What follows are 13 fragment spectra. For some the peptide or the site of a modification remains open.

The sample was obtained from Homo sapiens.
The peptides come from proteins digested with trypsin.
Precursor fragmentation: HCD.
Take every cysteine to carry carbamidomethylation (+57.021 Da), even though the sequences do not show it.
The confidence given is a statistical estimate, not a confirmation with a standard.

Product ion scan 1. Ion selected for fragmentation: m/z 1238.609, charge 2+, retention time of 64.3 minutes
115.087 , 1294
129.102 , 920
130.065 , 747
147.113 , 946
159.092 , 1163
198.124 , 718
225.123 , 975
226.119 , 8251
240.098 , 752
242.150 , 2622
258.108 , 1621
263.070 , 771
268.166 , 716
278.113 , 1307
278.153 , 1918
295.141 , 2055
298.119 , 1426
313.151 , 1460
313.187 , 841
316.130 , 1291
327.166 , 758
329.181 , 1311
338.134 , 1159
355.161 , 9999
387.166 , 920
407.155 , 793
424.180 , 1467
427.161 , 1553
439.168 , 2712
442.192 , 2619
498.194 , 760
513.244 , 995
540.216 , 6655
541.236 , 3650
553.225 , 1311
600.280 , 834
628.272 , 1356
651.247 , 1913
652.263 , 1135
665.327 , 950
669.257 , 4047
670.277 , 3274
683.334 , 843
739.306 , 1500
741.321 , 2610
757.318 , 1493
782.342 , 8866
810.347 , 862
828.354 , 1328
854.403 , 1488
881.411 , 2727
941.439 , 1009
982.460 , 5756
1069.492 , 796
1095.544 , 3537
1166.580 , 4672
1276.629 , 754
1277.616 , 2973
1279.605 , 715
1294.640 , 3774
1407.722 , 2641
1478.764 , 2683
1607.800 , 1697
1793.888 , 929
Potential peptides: {"IQSPQEWEAIQ(+0.98)ALTVLETCMK": 0.90}
PTMs: deamidation on Q11 | Monoisotopic mass: 2475.2025 Da | Species: Homo sapiens | Measured neutral mass: 2475.203 Da | Residues whose order the peaks leave open: I1-Q2, P4-E6, Q11-C19
Ions assigned: 147.113 [y_1+], 278.153 [y_2+], 1294.640 [y_11+], 1407.722 [y_12+], 1478.764 [y_13+], 1607.800 [y_14+], 1793.888 [y_15+], 242.150 [b_2+], 329.181 [b_3+], 683.334 [b_6+], 1069.492 [b_9+], 129.102 [y_1-H2O+], 651.247 [y_5-NH3+], 1276.629 [y_11-H2O+], 1277.616 [y_11-NH3+], 225.123 [b_2-NH3+], 665.327 [b_6-H2O+], 295.141 [QSP-H2O internal], 313.151 [QSP internal], 355.161 [PQE internal], 387.166 [WEA internal], 442.192 [SPQE internal], 741.321 [PQEWEA internal], 159.092 [immonium W]

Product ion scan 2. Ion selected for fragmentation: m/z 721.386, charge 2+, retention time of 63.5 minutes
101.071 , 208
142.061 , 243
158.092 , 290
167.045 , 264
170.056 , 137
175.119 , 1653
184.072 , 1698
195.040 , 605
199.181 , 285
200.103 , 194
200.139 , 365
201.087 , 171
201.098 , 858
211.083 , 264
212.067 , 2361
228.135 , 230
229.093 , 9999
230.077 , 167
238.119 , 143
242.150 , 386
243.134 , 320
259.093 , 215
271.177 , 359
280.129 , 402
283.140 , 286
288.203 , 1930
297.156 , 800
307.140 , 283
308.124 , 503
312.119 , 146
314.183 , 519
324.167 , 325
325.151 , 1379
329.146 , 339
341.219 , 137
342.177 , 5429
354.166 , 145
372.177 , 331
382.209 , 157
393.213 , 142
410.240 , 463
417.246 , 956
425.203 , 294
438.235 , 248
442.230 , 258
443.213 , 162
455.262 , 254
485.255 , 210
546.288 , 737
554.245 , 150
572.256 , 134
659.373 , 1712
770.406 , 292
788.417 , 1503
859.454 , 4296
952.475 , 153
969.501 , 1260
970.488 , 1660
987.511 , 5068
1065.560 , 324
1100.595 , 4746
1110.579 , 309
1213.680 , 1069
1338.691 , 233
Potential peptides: {"NNLLQAELEELR": 0.90}
PTMs: none | Monoisotopic mass: 1440.7573 Da | Measured neutral mass: 1440.757 Da | Residues whose order the peaks leave open: none
Ions assigned: 175.119 [y_1+], 288.203 [y_2+], 417.246 [y_3+], 546.288 [y_4+], 659.373 [y_5+], 788.417 [y_6+], 859.454 [y_7+], 987.511 [y_8+], 1100.595 [y_9+], 1213.680 [y_10+], 229.093 [b_2+], 342.177 [b_3+], 455.262 [b_4+], 158.092 [y_1-NH3+], 271.177 [y_2-NH3+], 770.406 [y_6-H2O+], 969.501 [y_8-H2O+], 970.488 [y_8-NH3+], 485.255 [y_8-H2O++], 211.083 [b_2-H2O+], 212.067 [b_2-NH3+], 324.167 [b_3-H2O+], 325.151 [b_3-NH3+], 438.235 [b_4-NH3+], 201.098 [a_2+], 314.183 [a_3+], 200.103 [QA internal], 200.139 [NL-CO internal], 201.087 [AE internal], 228.135 [NL internal], 242.150 [LQ internal], 243.134 [EL internal], 259.093 [EE internal], 329.146 [QAE internal], 341.219 [NLL internal], 354.166 [ELE-H2O internal], 372.177 [ELE internal], 442.230 [LQAE internal], 443.213 [AELE internal], 101.071 [immonium Q]

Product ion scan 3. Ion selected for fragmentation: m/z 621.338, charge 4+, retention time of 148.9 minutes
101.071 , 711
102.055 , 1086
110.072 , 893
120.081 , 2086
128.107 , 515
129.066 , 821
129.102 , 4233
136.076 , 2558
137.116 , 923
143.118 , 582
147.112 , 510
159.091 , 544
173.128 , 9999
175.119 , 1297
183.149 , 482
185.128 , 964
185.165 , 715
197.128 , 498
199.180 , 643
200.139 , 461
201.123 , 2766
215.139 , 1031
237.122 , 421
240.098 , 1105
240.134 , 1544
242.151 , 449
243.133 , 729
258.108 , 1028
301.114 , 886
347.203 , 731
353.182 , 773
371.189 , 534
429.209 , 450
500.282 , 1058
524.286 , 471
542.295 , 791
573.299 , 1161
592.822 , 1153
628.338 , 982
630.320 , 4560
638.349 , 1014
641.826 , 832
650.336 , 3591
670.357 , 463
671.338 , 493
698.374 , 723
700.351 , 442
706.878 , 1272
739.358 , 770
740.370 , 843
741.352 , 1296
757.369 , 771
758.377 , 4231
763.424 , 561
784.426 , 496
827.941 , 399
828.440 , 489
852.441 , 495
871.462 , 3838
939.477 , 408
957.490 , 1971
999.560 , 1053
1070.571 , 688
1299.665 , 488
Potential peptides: {"SIEQLEKELLN(+0.98)GQKLQGPETAR": 0.98}
PTMs: deamidation on N11 | Monoisotopic mass: 2481.3075 Da | Species: Homo sapiens | Measured neutral mass: 2481.323 Da | Residues whose order the peaks leave open: S1-I2, E3-E6, G12-Q13, P18-E19, T20-A21
Ions assigned: 175.119 [y_1+], 347.203 [y_3+], 573.299 [y_5+], 630.320 [y_6+], 758.377 [y_7+], 871.462 [y_8+], 999.560 [y_9+], 500.282 [y_9++], 592.822 [y_11++], 1299.665 [y_12+], 650.336 [y_12++], 706.878 [y_13++], 763.424 [y_14++], 827.941 [y_15++], 201.123 [b_2+], 700.351 [b_6+], 828.440 [b_7+], 957.490 [b_8+], 1070.571 [b_9+], 740.370 [y_7-H2O+], 741.352 [y_7-NH3+], 641.826 [y_12-NH3++], 939.477 [b_8-H2O+], 173.128 [a_2+], 215.139 [IE-CO internal], 240.098 [EQ-H2O internal], 242.151 [QL internal], 243.133 [IE internal], 258.108 [EQ internal], 301.114 [N(+0.98)GQ internal], 353.182 [IEQ-H2O internal], 371.189 [IEQ internal], 429.209 [N(+0.98)GQK internal], 101.071 [immonium Q], 102.055 [immonium E]

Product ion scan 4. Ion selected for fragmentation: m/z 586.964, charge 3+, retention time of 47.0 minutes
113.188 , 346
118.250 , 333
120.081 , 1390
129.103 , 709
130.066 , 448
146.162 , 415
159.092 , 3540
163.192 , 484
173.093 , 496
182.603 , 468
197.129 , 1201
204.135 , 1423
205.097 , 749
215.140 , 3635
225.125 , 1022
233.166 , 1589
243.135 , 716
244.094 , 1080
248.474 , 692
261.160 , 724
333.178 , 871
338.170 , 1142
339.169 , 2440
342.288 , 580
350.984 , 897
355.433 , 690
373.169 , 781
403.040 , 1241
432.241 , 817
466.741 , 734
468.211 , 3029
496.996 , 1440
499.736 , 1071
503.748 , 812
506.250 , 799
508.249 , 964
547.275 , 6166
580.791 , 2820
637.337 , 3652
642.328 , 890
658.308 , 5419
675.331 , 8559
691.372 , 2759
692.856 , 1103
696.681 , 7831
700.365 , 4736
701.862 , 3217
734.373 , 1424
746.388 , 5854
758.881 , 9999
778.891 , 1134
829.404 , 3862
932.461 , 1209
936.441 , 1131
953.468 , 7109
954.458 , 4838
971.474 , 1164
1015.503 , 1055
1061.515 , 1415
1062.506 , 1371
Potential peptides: {"ELNELKDQ(+0.98)IQDVEGK": 0.99}
PTMs: deamidation on Q8 | Monoisotopic mass: 1757.8683 Da | Species: Homo sapiens | Measured neutral mass: 1757.870 Da | Residues whose order the peaks leave open: E1-L2, K6-Q8, D11-V12, G14-K15
Ions assigned: 204.135 [y_2+], 333.178 [y_3+], 547.275 [y_5+], 675.331 [y_6+], 338.170 [y_6++], 580.791 [y_10++], 637.337 [y_11++], 701.862 [y_12++], 758.881 [y_13++], 243.135 [b_2+], 971.474 [b_8+], 129.103 [y_1-H2O+], 658.308 [y_6-NH3+], 692.856 [y_12-H2O++], 225.125 [b_2-H2O+], 339.169 [b_3-H2O+], 468.211 [b_4-H2O+], 953.468 [b_8-H2O+], 215.140 [a_2+], 244.094 [NE internal]

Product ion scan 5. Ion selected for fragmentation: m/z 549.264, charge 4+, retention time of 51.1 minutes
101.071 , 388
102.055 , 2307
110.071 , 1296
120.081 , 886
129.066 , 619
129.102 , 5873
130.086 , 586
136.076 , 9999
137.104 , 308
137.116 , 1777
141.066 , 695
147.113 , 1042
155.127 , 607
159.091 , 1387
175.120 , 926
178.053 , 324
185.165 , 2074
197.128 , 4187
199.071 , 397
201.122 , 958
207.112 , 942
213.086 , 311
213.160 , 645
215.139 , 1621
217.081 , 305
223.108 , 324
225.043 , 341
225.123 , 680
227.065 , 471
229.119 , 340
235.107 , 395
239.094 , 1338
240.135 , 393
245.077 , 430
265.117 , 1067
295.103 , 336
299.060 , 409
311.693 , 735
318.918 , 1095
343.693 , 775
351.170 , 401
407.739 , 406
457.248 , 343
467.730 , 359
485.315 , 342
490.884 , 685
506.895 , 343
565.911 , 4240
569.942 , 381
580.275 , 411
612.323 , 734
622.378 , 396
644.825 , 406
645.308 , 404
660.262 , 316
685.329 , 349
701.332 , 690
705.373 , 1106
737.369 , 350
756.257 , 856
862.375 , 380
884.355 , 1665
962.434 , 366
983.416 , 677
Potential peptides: {"ELEDAYWKDDDKHVM(+15.99)RK": 0.90}
PTMs: oxidation on M15 | Monoisotopic mass: 2193.0161 Da | Species: Homo sapiens | Measured neutral mass: 2193.027 Da | Residues whose order the peaks leave open: E1-D4, A5-Y6, W7-K8, H13-R16
Ions assigned: 147.113 [y_1+], 343.693 [y_5++], 407.739 [y_6++], 580.275 [y_9++], 737.369 [y_11++], 569.942 [y_13+++], 129.102 [y_1-H2O+], 130.086 [y_1-NH3+], 622.378 [y_5-CH4SO+], 311.693 [y_5-CH4SO++], 705.373 [y_11-CH4SO++], 225.123 [b_2-H2O+], 102.055 [a_1+], 215.139 [a_2+], 110.071 [immonium H], 136.076 [immonium Y], 159.091 [immonium W]

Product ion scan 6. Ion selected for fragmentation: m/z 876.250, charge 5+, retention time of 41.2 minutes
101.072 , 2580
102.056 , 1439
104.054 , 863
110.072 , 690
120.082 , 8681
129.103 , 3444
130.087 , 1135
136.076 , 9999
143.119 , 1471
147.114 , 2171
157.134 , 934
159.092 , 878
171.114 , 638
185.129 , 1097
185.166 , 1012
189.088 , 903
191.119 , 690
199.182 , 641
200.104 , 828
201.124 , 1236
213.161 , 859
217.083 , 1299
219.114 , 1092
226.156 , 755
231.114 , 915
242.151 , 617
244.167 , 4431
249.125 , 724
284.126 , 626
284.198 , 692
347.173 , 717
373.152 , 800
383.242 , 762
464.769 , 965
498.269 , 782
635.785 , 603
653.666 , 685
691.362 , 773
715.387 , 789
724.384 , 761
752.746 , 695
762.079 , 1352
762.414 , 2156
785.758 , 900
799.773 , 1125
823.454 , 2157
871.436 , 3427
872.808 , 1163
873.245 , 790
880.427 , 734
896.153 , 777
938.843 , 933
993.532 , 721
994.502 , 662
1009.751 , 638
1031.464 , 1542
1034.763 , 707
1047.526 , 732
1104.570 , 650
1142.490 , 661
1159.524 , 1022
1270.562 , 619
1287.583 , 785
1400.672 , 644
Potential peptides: {"SEVAHRFKDLGEENFKALVLIAFAQYLQQCPFEDHVK": 0.99}
PTMs: only the fixed ones | Monoisotopic mass: 4376.2052 Da | Species: Homo sapiens | Measured neutral mass: 4376.214 Da | Residues whose order the peaks leave open: S1-E2, V3-F15, K16-A17, F23-A24, P31-E33, H35-V36
Ions assigned: 147.114 [y_1+], 383.242 [y_3+], 498.269 [y_4+], 871.436 [y_7+], 1031.464 [y_8+], 1159.524 [y_9+], 1287.583 [y_10+], 1400.672 [y_11+], 217.083 [b_2+], 880.427 [b_15++], 653.666 [b_17+++], 691.362 [b_18+++], 724.384 [b_19+++], 762.079 [b_20+++], 799.773 [b_21+++], 823.454 [b_22+++], 896.153 [b_24+++], 938.843 [b_25+++], 129.103 [y_1-H2O+], 130.087 [y_1-NH3+], 1142.490 [y_9-NH3+], 1270.562 [y_10-NH3+], 635.785 [y_10-NH3++], 189.088 [a_2+], 143.119 [VA-CO internal], 157.134 [AL-CO internal], 171.114 [VA internal], 185.129 [AL internal], 185.166 [LV-CO internal], 191.119 [AF-CO internal], 200.104 [AQ internal], 213.161 [LV internal], 219.114 [AF internal], 242.151 [LQ internal], 284.198 [ALV internal], 347.173 [FAQ internal], 101.072 [immonium Q], 102.056 [immonium E], 110.072 [immonium H], 120.082 [immonium F], 136.076 [immonium Y], 762.414 [b_20+++ 13C]

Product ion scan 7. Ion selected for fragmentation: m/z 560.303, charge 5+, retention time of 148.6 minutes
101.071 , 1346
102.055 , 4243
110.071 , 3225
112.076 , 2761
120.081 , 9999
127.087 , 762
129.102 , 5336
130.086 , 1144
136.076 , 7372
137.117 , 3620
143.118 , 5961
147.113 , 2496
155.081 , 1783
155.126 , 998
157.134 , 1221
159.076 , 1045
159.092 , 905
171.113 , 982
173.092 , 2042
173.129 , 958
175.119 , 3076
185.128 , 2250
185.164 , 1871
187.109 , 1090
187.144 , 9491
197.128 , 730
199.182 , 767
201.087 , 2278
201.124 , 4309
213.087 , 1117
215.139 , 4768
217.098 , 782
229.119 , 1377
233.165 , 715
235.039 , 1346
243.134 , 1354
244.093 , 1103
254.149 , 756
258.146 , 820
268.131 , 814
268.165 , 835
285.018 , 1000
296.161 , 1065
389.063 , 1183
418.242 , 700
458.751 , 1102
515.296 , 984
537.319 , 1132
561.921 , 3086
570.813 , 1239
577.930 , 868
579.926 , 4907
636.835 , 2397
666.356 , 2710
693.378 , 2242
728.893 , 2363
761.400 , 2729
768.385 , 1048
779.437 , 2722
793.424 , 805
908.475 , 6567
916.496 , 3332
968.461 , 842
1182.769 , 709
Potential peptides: {"(+42.01)-EALEKTEKQLEAIDQLHLEYAKR": 0.75, "EALEK(+42.01)TEKQLEAIDQLHLEYAKR": 0.05, "EALEKTEK(+42.01)QLEAIDQLHLEYAKR": 0.05}
Too few site-determining ions to place the modification firmly.
Species: Homo sapiens | Measured neutral mass: 2796.479 Da
Ions assigned for the leading candidate: 175.119 [y_1+], 537.319 [y_4+], 666.356 [y_5+], 779.437 [y_6+], 916.496 [y_7+], 458.751 [y_7++], 515.296 [y_8++], 636.835 [y_10++], 693.378 [y_11++], 728.893 [y_12++], 793.424 [y_13++], 570.813 [y_9-NH3++], 101.071 [immonium Q], 102.055 [immonium E], 110.071 [immonium H], 136.076 [immonium Y]

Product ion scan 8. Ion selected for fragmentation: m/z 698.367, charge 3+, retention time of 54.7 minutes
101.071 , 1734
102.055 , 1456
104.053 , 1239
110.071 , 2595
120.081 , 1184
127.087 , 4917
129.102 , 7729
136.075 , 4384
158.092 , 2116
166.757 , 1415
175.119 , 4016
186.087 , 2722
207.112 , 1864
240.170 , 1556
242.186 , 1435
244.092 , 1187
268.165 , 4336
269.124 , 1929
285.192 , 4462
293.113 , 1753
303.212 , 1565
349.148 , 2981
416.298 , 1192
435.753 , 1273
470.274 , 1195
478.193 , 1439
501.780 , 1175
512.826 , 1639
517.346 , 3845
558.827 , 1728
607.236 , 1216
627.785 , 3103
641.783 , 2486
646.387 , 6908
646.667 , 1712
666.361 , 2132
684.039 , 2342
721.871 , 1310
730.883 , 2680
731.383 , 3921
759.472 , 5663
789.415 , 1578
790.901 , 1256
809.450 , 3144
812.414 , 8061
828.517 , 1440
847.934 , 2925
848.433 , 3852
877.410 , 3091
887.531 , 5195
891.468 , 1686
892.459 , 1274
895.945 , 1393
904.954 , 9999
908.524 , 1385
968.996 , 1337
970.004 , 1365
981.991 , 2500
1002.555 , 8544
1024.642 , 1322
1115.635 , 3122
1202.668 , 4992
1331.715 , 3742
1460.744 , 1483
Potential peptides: {"(+43.01)-IKNAYEESLDQLETLKR": 0.99}
PTMs: carbamylation on the N-terminus | Monoisotopic mass: 2092.0800 Da | Measured neutral mass: 2092.079 Da | Residues whose order the peaks leave open: none
Ions assigned: 175.119 [y_1+], 303.212 [y_2+], 416.298 [y_3+], 517.346 [y_4+], 646.387 [y_5+], 759.472 [y_6+], 887.531 [y_7+], 1002.555 [y_8+], 501.780 [y_8++], 1115.635 [y_9+], 1202.668 [y_10+], 1331.715 [y_11+], 666.361 [y_11++], 730.883 [y_12++], 812.414 [y_13++], 847.934 [y_14++], 904.954 [y_15++], 968.996 [y_16++], 285.192 [b_2+], 470.274 [b_4+], 895.945 [b_15++], 158.092 [y_1-NH3+], 435.753 [y_7-NH3++], 721.871 [y_12-H2O++], 268.165 [b_2-NH3+], 129.102 [a_1+], 186.087 [NA internal], 242.186 [LK internal], 244.092 [DQ internal], 293.113 [YE internal], 349.148 [NAY internal], 478.193 [NAYE internal], 101.071 [immonium Q], 102.055 [immonium E], 136.075 [immonium Y], 731.383 [y_12++ 13C], 848.433 [y_14++ 13C]

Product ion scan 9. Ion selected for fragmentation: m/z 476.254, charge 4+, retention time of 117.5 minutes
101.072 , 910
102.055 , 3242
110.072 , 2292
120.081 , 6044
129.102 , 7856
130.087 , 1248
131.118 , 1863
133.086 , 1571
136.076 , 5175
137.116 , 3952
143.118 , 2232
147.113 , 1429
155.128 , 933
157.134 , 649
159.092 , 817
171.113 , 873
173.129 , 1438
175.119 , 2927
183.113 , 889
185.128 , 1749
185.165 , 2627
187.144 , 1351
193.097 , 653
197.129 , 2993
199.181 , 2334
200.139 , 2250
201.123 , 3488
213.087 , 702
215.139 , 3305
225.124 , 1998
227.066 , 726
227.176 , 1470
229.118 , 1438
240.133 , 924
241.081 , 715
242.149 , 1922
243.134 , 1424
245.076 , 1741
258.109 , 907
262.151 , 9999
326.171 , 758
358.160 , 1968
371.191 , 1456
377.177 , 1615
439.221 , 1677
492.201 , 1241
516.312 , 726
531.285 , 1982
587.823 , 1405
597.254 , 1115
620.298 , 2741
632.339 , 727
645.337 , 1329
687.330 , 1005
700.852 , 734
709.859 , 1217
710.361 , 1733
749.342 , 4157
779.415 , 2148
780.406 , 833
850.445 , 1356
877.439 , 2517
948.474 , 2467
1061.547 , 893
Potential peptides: {"IQELEDLLAKEKDN(+0.98)SR": 0.99}
PTMs: deamidation on N14 | Monoisotopic mass: 1900.9742 Da | Species: Homo sapiens | Measured neutral mass: 1900.987 Da | Residues whose order the peaks leave open: I1-Q2
Ions assigned: 175.119 [y_1+], 262.151 [y_2+], 377.177 [y_3+], 492.201 [y_4+], 620.298 [y_5+], 749.342 [y_6+], 877.439 [y_7+], 439.221 [y_7++], 948.474 [y_8+], 1061.547 [y_9+], 531.285 [y_9++], 587.823 [y_10++], 645.337 [y_11++], 709.859 [y_12++], 242.149 [b_2+], 371.191 [b_3+], 700.852 [y_12-H2O++], 225.124 [b_2-NH3+], 358.160 [LED internal], 101.072 [immonium Q], 102.055 [immonium E], 710.361 [y_12++ 13C]

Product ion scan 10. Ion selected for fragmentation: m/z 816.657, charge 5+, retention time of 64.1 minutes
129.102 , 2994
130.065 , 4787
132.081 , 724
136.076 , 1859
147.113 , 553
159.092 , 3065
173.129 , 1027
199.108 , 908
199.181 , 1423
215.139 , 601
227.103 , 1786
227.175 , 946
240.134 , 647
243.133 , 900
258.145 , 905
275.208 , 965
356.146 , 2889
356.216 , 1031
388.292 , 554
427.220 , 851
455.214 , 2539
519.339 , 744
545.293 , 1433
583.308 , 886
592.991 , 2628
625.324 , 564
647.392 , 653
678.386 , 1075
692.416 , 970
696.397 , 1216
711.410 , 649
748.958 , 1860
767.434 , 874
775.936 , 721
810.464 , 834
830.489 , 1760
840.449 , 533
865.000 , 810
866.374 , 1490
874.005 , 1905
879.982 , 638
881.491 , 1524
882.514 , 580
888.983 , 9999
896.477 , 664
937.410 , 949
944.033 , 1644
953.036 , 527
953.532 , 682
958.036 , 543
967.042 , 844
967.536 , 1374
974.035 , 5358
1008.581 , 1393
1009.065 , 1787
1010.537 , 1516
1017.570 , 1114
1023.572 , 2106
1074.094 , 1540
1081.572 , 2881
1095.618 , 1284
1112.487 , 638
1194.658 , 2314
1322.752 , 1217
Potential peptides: {"TSEKVKNKILELLYSWTVGLPEEVKIAEAYQMLKK": 0.99}
PTMs: none | Monoisotopic mass: 4078.2428 Da | Species: Homo sapiens | Measured neutral mass: 4078.249 Da | Residues whose order the peaks leave open: T1-V5, K6-L12, A29-Y30
Ions assigned: 147.113 [y_1+], 275.208 [y_2+], 388.292 [y_3+], 519.339 [y_4+], 647.392 [y_5+], 881.491 [y_7+], 1010.537 [y_8+], 1081.572 [y_9+], 1194.658 [y_10+], 1322.752 [y_11+], 711.410 [y_12++], 775.936 [y_13++], 840.449 [y_14++], 888.983 [y_15++], 592.991 [y_15+++], 974.035 [y_17++], 1023.572 [y_18++], 1074.094 [y_19++], 545.293 [b_5+], 692.416 [b_12++], 748.958 [b_13++], 830.489 [b_14++], 874.005 [b_15++], 967.042 [b_16++], 1017.570 [b_17++], 1095.618 [b_19++], 129.102 [y_1-H2O+], 879.982 [y_15-H2O++], 865.000 [b_15-H2O++], 958.036 [b_16-H2O++], 1009.065 [b_17-NH3++], 199.108 [PE-CO internal], 199.181 [IL-CO internal], 215.139 [LE-CO internal], 227.103 [PE internal], 227.175 [IL internal], 240.134 [EK-H2O internal], 243.133 [LE internal], 258.145 [EK internal], 356.146 [PEE internal], 356.216 [ILE internal], 455.214 [PEEV internal], 583.308 [PEEVK internal], 696.397 [PEEVKI internal], 136.076 [immonium Y], 159.092 [immonium W], 967.536 [b_16++ 13C]

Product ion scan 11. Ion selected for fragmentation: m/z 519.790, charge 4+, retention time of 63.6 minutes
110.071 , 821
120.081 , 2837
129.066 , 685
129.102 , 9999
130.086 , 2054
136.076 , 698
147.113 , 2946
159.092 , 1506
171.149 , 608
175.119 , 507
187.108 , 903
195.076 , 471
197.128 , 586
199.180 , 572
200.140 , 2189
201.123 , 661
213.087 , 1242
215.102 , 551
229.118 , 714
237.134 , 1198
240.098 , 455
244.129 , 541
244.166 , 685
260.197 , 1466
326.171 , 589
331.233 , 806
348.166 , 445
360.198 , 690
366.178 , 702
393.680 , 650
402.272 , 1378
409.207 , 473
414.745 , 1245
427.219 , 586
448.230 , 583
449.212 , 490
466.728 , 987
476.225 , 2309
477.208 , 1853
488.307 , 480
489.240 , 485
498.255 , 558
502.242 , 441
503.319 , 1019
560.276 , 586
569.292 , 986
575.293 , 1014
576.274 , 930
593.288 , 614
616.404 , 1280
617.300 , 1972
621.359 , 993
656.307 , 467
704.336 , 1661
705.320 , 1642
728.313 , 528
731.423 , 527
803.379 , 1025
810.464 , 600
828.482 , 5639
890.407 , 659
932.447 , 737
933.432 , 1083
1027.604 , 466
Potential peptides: {"QQ(+0.98)VHVELDVAKPDLTAALK": 0.98}
PTMs: deamidation on Q2 | Monoisotopic mass: 2075.1263 Da | Species: Homo sapiens | Measured neutral mass: 2075.131 Da | Residues whose order the peaks leave open: Q1-L7, D8-K11
Ions assigned: 147.113 [y_1+], 260.197 [y_2+], 331.233 [y_3+], 402.272 [y_4+], 503.319 [y_5+], 616.404 [y_6+], 731.423 [y_7+], 828.482 [y_8+], 414.745 [y_8++], 621.359 [y_12++], 129.102 [y_1-H2O+], 130.086 [y_1-NH3+], 240.098 [b_2-H2O+], 476.225 [b_4-H2O+], 477.208 [b_4-NH3+], 575.293 [b_5-H2O+], 576.274 [b_5-NH3+], 704.336 [b_6-H2O+], 705.320 [b_6-NH3+], 932.447 [b_8-H2O+], 933.432 [b_8-NH3+], 466.728 [b_8-H2O++], 187.108 [DV-CO internal], 200.140 [AK internal], 201.123 [Q(+0.98)V-CO internal], 213.087 [PD internal], 215.102 [DV internal], 229.118 [Q(+0.98)V internal], 237.134 [VH internal], 244.129 [TAA internal], 326.171 [PDL internal], 366.178 [Q(+0.98)VH internal], 427.219 [PDLT internal], 498.255 [PDLTA internal], 569.292 [PDLTAA internal], 110.071 [immonium H]

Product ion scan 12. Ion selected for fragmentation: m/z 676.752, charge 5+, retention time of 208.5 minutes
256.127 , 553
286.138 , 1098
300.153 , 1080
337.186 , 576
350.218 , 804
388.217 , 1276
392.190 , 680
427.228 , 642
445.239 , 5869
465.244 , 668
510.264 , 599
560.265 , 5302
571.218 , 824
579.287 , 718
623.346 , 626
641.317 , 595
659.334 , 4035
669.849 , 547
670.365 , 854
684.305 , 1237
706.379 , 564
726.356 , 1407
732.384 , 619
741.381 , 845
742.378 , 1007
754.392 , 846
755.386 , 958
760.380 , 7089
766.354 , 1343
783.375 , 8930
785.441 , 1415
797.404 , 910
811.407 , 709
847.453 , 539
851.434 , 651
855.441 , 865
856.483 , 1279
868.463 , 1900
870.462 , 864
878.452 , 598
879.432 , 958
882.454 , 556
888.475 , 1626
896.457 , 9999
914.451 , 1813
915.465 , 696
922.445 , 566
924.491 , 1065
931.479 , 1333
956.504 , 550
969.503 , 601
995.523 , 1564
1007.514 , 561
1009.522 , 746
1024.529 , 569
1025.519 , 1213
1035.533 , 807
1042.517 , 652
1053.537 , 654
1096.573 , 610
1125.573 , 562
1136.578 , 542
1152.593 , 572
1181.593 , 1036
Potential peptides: {"VIHDNFGIVEGLMTTVHAITATQK(+43.01)TVDGPSGK": 0.90}
PTMs: carbamylation on K24 | Monoisotopic mass: 3378.7242 Da | Species: Homo sapiens | Measured neutral mass: 3378.724 Da | Residues whose order the peaks leave open: V1-H3, E10-G11, L12-I19, T20-Q23, P29-K32
Ions assigned: 388.217 [y_4+], 445.239 [y_5+], 560.265 [y_6+], 659.334 [y_7+], 760.380 [y_8+], 931.479 [y_9+], 350.218 [b_3+], 465.244 [b_4+], 579.287 [b_5+], 726.356 [b_6+], 783.375 [b_7+], 392.190 [b_7++], 896.457 [b_8+], 995.523 [b_9+], 1181.593 [b_11+], 1024.529 [b_19++], 427.228 [y_5-H2O+], 641.317 [y_7-H2O+], 742.378 [y_8-H2O+], 914.451 [y_9-NH3+], 1042.517 [y_10-NH3+], 969.503 [y_19-NH3++], 766.354 [b_7-NH3+], 878.452 [b_8-H2O+], 879.432 [b_8-NH3+], 1152.593 [b_22-NH3++], 868.463 [a_8+], 286.138 [VEG internal], 300.153 [EGL internal]

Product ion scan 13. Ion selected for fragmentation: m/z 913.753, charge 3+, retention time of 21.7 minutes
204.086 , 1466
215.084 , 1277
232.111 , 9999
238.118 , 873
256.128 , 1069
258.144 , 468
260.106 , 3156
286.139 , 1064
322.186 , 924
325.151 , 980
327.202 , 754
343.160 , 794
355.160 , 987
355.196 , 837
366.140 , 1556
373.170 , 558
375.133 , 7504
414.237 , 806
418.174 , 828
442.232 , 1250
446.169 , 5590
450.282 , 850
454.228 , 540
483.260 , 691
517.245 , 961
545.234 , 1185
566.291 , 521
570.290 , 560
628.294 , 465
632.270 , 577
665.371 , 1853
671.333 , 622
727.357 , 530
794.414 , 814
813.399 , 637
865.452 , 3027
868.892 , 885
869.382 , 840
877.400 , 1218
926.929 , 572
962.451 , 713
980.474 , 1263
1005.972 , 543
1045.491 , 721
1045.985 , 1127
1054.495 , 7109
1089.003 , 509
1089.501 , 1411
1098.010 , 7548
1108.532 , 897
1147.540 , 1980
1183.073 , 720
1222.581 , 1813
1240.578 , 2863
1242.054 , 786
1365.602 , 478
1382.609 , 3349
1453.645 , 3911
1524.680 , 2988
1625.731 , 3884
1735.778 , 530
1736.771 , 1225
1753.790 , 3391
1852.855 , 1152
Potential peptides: {"CVDAVSPSAVQTAACNQDAESQKFR": 0.99}
PTMs: only the fixed ones | Monoisotopic mass: 2738.2388 Da | Species: Homo sapiens | Measured neutral mass: 2738.237 Da | Residues whose order the peaks leave open: C1-V2, S21-Q22, F24-R25
Ions assigned: 322.186 [y_2+], 450.282 [y_3+], 665.371 [y_5+], 794.414 [y_6+], 865.452 [y_7+], 980.474 [y_8+], 1108.532 [y_9+], 1222.581 [y_10+], 1382.609 [y_11+], 1453.645 [y_12+], 1524.680 [y_13+], 1625.731 [y_14+], 1753.790 [y_15+], 877.400 [y_15++], 1852.855 [y_16+], 926.929 [y_16++], 962.451 [y_17++], 1005.972 [y_18++], 1054.495 [y_19++], 1098.010 [y_20++], 1147.540 [y_21++], 1240.578 [y_23++], 260.106 [b_2+], 375.133 [b_3+], 446.169 [b_4+], 545.234 [b_5+], 632.270 [b_6+], 1735.778 [y_15-H2O+], 1736.771 [y_15-NH3+], 868.892 [y_15-NH3++], 1045.491 [y_19-H2O++], 1045.985 [y_19-NH3++], 1089.003 [y_20-H2O++], 1089.501 [y_20-NH3++], 869.382 [b_9-H2O+], 232.111 [a_2+], 418.174 [a_4+], 517.245 [a_5+], 238.118 [PSA-H2O internal], 256.128 [PSA internal], 258.144 [AVS internal], 286.139 [VDA internal], 343.160 [SPSA internal], 355.196 [AVSP internal], 373.170 [DAVS internal]